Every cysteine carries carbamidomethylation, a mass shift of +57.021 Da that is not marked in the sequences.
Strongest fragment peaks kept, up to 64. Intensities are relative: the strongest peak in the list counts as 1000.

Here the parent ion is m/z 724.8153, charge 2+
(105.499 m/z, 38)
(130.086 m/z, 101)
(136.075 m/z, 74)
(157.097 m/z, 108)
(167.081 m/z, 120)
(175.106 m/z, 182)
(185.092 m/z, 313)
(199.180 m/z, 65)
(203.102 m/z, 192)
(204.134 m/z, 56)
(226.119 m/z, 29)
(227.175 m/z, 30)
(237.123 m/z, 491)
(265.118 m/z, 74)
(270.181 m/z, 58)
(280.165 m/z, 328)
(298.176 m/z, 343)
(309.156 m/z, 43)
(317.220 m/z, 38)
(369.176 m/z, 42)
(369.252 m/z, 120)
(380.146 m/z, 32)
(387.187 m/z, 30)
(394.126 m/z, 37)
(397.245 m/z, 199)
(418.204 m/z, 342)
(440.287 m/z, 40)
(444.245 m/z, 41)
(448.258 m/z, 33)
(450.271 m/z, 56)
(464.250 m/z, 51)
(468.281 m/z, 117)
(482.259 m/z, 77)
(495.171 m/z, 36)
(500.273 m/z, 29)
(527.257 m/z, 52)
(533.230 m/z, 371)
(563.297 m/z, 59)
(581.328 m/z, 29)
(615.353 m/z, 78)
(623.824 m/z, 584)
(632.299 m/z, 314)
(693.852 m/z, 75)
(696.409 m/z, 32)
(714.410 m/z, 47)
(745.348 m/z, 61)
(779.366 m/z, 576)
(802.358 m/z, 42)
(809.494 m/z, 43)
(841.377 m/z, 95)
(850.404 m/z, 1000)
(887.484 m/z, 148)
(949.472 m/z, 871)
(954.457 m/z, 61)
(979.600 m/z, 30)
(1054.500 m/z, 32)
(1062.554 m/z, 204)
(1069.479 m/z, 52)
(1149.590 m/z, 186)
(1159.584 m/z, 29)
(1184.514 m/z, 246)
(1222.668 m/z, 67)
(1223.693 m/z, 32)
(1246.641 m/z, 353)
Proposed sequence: TYDDLDYDMLGK, 0.90
Modified residues: none | Chemical formula: C63H93N13O24S | Backbone bonds with an ion: 7 of 11 | Measured neutral mass: 1447.616 Da | Residues whose order the peaks leave open: T1-Y2, D6-D8, G11-K12
Annotated peaks: y1-NH3 at 130.086; imm Y at 136.075; y2 at 204.134; a2 at 237.123; b2 at 265.118; y3 at 317.220; b3 at 380.146; y4 at 448.258; b4 at 495.171; y7 at 841.377; y8 at 954.457; y9 at 1069.479; y10 at 1184.514
Likely interfering peptide: TTPSIVAFVDGGER, charge 2, m/z 724.87; its peaks: b2 at 203.102; b4 at 387.187; y4 at 418.204; b5 at 500.273; y5 at 533.230; y6 at 632.299; y7 at 779.366; y8 at 850.404; y9 at 949.472; y10 at 1062.554; y11 at 1149.590; y12 at 1246.641

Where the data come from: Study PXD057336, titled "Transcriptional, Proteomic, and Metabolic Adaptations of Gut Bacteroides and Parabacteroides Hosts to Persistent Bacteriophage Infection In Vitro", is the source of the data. Protein cleavage by trypsin. Acquired on Orbitrap Exploris 480 with HCD.